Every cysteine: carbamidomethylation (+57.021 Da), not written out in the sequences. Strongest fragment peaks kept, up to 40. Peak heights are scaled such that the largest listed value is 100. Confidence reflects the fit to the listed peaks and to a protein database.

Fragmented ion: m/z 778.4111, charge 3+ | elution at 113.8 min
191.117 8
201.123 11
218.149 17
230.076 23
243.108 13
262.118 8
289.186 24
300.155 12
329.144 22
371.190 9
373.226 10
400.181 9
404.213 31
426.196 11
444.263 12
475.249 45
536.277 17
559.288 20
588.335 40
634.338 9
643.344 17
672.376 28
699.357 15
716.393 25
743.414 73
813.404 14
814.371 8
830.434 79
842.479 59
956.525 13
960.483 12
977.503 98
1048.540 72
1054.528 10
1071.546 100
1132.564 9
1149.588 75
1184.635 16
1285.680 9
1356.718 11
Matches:
* KMLADLAVNDLTAFNQLADAAK (very high, 99%)
Theoretical neutral mass: 2332.2097 Da
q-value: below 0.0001
Protein's organism: Bacillus atrophaeus
Order not shown by the fragments: K1-L3, A21-K22
Marked peaks:
191.117 8 ?
201.123 11 y2-NH3
218.149 17 y2
230.076 23 ND internal
243.108 13 NQ internal
262.118 8 FN internal
289.186 24 y3
300.155 12 LAD internal
329.144 22 VND internal
371.190 9 ADLA internal
373.226 10 b3
400.181 9 AVND internal
404.213 31 y4
426.196 11 ?
444.263 12 b4
475.249 45 y5
536.277 17 b10++
559.288 20 b5
588.335 40 y6
634.338 9 b12-H2O++
643.344 17 b12++
672.376 28 b6
699.357 15 ?
716.393 25 y7
743.414 73 b7
813.404 14 y8-NH3
814.371 8 ?
830.434 79 y8
842.479 59 b8
956.525 13 b9
960.483 12 y9-NH3
977.503 98 y9
1048.540 72 y10
1054.528 10 b10-NH3
1071.546 100 b10
1132.564 9 y11-NH3
1149.588 75 y11
1184.635 16 b11
1285.680 9 b12
1356.718 11 b13

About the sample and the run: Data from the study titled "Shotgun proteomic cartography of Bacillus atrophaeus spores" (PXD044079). The sample under study is from Bacillus atrophaeus ATCC 9372. Recorded for this sample: strain: ATCC 9372; material: spores; extract: SDS-PAGE single band, trypsin digest. Proteins were subjected to digestion with trypsin. Instrument used: Q Exactive HF.